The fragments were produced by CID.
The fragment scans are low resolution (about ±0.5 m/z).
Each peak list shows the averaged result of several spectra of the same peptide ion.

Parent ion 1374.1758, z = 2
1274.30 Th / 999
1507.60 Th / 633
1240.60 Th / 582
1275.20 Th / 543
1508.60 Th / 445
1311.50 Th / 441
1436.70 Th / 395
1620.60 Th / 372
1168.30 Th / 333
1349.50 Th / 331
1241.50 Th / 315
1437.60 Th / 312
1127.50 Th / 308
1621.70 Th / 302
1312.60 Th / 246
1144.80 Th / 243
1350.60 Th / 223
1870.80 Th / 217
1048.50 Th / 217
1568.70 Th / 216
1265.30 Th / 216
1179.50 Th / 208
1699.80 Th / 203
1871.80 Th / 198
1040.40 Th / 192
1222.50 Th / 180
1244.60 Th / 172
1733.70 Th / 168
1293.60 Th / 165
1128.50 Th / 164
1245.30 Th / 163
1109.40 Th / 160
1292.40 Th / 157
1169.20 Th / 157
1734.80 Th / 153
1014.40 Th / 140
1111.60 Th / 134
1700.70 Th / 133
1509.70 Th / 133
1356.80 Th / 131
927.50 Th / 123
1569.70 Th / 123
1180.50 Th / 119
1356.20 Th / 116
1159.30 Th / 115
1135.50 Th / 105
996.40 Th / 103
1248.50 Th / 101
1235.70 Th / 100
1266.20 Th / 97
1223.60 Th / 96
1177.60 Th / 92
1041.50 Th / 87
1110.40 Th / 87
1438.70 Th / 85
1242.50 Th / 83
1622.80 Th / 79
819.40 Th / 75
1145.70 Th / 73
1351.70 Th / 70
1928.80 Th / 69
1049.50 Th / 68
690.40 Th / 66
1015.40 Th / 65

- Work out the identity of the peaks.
  690.40	y6
819.40	y7
1048.50	y9
1179.50	y10
1292.40	y11
1349.50	y12
1436.70	y13
1507.60	y14
1620.60	y15
1733.70	y16
1870.80	y17
1168.30	y21²⁺
1274.30	y23²⁺
1014.40	b9
1127.50	b10
1240.60	b11
1311.50	b12
1568.70	b15
1699.80	b16
1928.80	b18
1244.60	b23²⁺
996.40	b9-H2O
1109.40	b10-H2O
1222.50	b11-H2O
1293.60	b12-H2O
1015.40	b9+i
1049.50	y9+i
1110.40	b10-H2O+i
1128.50	b10+i
1180.50	y10+i
1223.60	b11-H2O+i
1241.50	b11+i
1312.60	b12+i
1350.60	y12+i
1437.60	y13+i
1508.60	y14+i
1569.70	b15+i
1621.70	y15+i
1700.70	b16+i
1734.80	y16+i
1871.80	y17+i

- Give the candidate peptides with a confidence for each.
  SIPDTYAEHLIASGLMTQEEVSDIK, probability 0.99

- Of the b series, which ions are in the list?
  b9, b10, b11, b12, b15, b16, b18 and b23.

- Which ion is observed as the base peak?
  Assignment for m/z 1274.30: y23²⁺, i.e. the last 23 residues (PDTYAEHLIASGLMTQEEVSDIK), charge 2+.